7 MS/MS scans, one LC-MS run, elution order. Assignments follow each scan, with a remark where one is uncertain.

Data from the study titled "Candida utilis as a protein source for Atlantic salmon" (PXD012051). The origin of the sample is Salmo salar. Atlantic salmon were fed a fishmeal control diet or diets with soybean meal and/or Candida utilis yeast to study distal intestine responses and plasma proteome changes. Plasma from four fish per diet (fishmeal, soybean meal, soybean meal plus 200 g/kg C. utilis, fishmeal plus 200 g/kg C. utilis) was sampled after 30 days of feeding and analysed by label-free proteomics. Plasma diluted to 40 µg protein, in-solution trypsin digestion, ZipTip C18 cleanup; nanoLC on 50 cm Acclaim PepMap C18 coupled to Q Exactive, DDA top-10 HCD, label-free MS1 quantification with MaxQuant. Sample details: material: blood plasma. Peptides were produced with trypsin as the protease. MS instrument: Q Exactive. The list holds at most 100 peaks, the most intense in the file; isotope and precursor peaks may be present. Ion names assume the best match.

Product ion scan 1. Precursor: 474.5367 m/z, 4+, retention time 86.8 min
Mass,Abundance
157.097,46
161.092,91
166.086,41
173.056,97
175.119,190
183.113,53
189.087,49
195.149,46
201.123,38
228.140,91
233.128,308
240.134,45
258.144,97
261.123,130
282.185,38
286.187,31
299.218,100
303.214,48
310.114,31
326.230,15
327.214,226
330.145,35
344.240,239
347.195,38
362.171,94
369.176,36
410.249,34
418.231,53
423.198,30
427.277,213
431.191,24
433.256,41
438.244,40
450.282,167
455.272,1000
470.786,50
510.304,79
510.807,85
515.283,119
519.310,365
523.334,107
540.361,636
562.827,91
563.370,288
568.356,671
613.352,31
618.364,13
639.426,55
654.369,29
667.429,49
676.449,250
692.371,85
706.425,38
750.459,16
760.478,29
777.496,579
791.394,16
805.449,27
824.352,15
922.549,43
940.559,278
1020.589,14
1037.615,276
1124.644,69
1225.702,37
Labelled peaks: 175.119: y1, 303.214: y2, 450.282: y3, 563.370: y4, 282.185: y4²⁺, 676.449: y5, 777.496: y6, 940.559: y7, 470.786: y7²⁺, 1037.615: y8, 519.310: y8²⁺, 1124.644: y9, 562.827: y9²⁺, 1225.702: y10, 613.352: y10²⁺, 327.214: b3, 455.272: b4, 228.140: b4²⁺, 568.356: b5, 667.429: b6, 286.187: y2-NH3, 433.256: y3-NH3, 760.478: y6-NH3, 922.549: y7-H2O, 1020.589: y8-NH3, 510.304: y8-H2O²⁺, 654.369: y11-NH3²⁺, 438.244: b4-NH3, 750.459: b7-H2O, 299.218: a3, 427.277: a4, 540.361: a5, 639.426: a6, 161.092: int. TS-CO, 183.113: int. VT-H2O, 189.087: int. TS, 201.123: int. VT, 233.128: int. PY-CO, 261.123: int. PY, 362.171: int. PYT, 510.807: y8-H2O²⁺+i
Peptide: RGIQIVTSPYTILFKR via the M+3 peak, 99%
Chemical formula: C88H146N24O22 | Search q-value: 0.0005 | Residues the ladder does not order: R1-I3

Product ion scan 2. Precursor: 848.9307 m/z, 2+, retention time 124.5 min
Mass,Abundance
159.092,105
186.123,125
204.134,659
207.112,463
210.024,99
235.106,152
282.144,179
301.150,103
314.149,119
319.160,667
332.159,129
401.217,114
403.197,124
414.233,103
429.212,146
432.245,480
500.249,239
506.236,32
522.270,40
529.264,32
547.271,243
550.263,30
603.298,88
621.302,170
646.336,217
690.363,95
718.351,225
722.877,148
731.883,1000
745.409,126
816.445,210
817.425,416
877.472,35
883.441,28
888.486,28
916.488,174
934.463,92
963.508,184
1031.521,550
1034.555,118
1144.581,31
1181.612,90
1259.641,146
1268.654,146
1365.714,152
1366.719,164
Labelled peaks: 204.134: y2, 319.160: y3, 432.245: y4, 547.271: y5, 646.336: y6, 745.409: y7, 816.445: y8, 963.508: y9, 1034.555: y10, 1181.612: y11, 1268.654: y12, 1365.714: y13, 731.883: y14²⁺, 235.106: b2, 332.159: b3, 429.212: b4, 186.123: y2-H2O, 301.150: y3-H2O, 414.233: y4-H2O, 529.264: y5-H2O, 722.877: y14-H2O²⁺, 314.149: b3-H2O, 207.112: a2, 401.217: a4, 282.144: int. PPS, 403.197: int. PSFA, 500.249: int. PPSFA, 550.263: int. PSFAF, 621.302: int. PSFAFA, 1366.719: y13+i
Peptide: SFPPSFAFAVVDIN[Deamidated]GK, 99%
Chemical formula: C81H117N17O23 | Precursor mass error: -2.3 ppm | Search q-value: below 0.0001 | Residues the ladder does not order: S1-F2, G15-K16

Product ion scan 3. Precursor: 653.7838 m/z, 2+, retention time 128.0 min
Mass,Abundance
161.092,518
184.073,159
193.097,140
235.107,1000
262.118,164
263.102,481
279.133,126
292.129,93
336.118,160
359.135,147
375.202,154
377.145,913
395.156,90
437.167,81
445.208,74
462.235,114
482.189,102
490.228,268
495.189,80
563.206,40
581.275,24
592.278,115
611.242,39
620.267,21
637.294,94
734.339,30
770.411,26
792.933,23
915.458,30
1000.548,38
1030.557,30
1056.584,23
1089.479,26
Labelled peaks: 161.092: y2, 263.102: b2, 377.145: b3, 490.228: b4, 637.294: b5, 359.135: b3-H2O, 620.267: b5-NH3, 235.107: a2, 462.235: a4, 262.118: int. FN, 292.129: int. GYA, 336.118: int. DGY, 375.202: int. FNL, 437.167: int. FSSD
Peptide: DFNLFSSDGYAA, 80% / other, 20%

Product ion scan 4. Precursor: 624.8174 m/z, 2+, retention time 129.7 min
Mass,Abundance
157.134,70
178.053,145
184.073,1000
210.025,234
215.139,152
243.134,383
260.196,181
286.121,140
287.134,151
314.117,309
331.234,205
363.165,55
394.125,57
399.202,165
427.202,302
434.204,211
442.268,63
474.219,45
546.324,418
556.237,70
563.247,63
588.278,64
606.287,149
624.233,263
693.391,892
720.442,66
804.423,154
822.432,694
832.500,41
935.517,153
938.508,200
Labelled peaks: 260.196: y2, 331.234: y3, 546.324: y5, 693.391: y6, 822.432: y7, 935.517: y8, 314.117: b3, 427.202: b4, 556.237: b5, 442.268: y4-NH3, 804.423: y7-H2O, 286.121: a3, 399.202: a4, 215.139: int. LE-CO, 243.134: int. LE, 287.134: int. SQA, 363.165: int. FSQ, 434.204: int. FSQA
Peptide: C[Pyro-carbamidomethyl]GLLEFSQALK, 70% / other, 30%

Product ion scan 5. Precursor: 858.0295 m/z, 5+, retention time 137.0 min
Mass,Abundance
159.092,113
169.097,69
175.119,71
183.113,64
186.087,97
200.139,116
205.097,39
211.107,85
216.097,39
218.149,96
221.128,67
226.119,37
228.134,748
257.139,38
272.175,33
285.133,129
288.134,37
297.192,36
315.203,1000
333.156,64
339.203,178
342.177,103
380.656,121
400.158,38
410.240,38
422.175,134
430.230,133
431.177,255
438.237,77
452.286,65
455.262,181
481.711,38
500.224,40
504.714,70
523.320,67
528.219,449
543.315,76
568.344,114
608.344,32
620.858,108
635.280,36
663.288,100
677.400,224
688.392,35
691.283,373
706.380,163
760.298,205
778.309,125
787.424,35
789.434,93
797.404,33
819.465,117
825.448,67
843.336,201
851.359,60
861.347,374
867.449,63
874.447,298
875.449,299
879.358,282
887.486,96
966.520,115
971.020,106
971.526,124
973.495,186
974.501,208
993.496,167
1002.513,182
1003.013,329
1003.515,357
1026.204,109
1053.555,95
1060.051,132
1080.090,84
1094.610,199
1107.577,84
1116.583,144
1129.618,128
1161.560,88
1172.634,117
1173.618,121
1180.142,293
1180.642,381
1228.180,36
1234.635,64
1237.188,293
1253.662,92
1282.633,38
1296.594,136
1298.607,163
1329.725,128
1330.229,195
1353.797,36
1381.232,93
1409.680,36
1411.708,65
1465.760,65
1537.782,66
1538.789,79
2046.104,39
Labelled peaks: 218.149: y2, 315.203: y3, 430.230: y4, 543.315: y5, 706.380: y6, 819.465: y7, 410.240: y7²⁺, 966.520: y8, 1053.555: y9, 971.020: y17²⁺, 1129.618: y20²⁺, 1180.142: y21²⁺, 1329.725: y23²⁺, 1465.760: y26²⁺, 1537.782: y28²⁺, 285.133: b2, 400.158: b3, 528.219: b5, 691.283: b6, 778.309: b7, 879.358: b8, 200.139: y2-H2O, 297.192: y3-H2O, 1234.635: y11-H2O, 1228.180: y22-NH3²⁺, 760.298: b7-H2O, 380.656: b7-H2O²⁺, 861.347: b8-H2O, 431.177: b8-H2O²⁺, 504.714: b9-H2O²⁺, 1298.607: b24-H2O²⁺, 257.139: a2, 500.224: a5, 663.288: a6, 169.097: int. PA, 186.087: int. GQ, 205.097: int. FG, 216.097: int. NT, 288.134: int. TW, 333.156: int. FGQ, 159.092: Imm-W, 971.526: y17²⁺+i, 1180.642: y21²⁺+i, 1330.229: y23²⁺+i
Peptide: HFDGAYSTFGQGSGNTWLTAFVLRSFGKAQSFIYIDPAK via the M+1 peak, 95%
Chemical formula: C200H286N50O56 | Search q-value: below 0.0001 | Residues the ladder does not order: H1-F2, G4-A5, F9-Q11, G12-S13, G14-T16, W17-L18, A20-V22, L23-Q30, A38-K39

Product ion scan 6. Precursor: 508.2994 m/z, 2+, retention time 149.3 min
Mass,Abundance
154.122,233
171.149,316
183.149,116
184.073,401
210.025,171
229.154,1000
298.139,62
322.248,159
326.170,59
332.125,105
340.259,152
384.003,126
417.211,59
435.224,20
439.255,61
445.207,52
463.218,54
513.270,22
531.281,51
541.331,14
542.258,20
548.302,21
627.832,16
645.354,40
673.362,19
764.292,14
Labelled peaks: 229.154: y2, 463.218: b4, 673.362: b6, 298.139: b3-H2O, 445.207: b4-H2O, 435.224: a4
Peptide: LDSFLPLPL via the M+1 peak, 80% / other, 20%

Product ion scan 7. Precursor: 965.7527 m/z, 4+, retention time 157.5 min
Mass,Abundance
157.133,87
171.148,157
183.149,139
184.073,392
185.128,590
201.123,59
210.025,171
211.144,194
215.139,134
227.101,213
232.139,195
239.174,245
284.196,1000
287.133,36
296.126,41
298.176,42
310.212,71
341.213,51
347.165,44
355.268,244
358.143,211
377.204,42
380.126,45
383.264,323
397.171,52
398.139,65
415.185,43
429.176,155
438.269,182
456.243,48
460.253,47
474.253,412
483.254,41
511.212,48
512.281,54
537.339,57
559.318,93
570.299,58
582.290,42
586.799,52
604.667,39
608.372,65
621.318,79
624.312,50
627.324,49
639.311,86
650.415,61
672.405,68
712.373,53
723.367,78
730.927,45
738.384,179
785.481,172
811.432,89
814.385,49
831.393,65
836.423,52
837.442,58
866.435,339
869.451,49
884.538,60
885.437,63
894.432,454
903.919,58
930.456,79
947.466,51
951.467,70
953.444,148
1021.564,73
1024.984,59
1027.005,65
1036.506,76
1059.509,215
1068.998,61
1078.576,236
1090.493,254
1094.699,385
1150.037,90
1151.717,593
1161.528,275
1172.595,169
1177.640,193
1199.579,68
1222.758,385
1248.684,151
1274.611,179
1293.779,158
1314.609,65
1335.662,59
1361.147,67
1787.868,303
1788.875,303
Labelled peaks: 377.204: y3, 474.253: y4, 621.318: y5, 953.444: y8, 1090.493: y9, 1161.528: y10, 1274.611: y11, 1787.868: y16, 894.432: y16²⁺, 185.128: b2, 284.196: b3, 383.264: b4, 811.432: b8, 1021.564: b10, 1248.684: b12, 456.243: y4-H2O, 885.437: y16-H2O²⁺, 1059.509: y19-NH3²⁺, 157.133: a2, 355.268: a4, 298.176: int. LPS, 310.212: int. PLV, 358.143: int. PEM, 380.126: int. YSM[Oxidation]-H2O, 398.139: int. YSM[Oxidation], 429.176: int. PEMA, 438.269: int. PLVQ, 537.339: int. PLVQV, 639.311: int. PEMAPL, 1788.875: y16+i
Peptide: LAVVPEMAPLVQVLVYSM[Oxidation]LPSETVIAHSMNFPTEK via the M+3 peak, 85% / other, 15%
Chemical formula: C175H282N40O51S3 | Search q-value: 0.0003 | Residues the ladder does not order: L1-A2, P5-A8, P9-L10, V11-Q12, V13-L19, P20-V24, S28-N30, T33-K35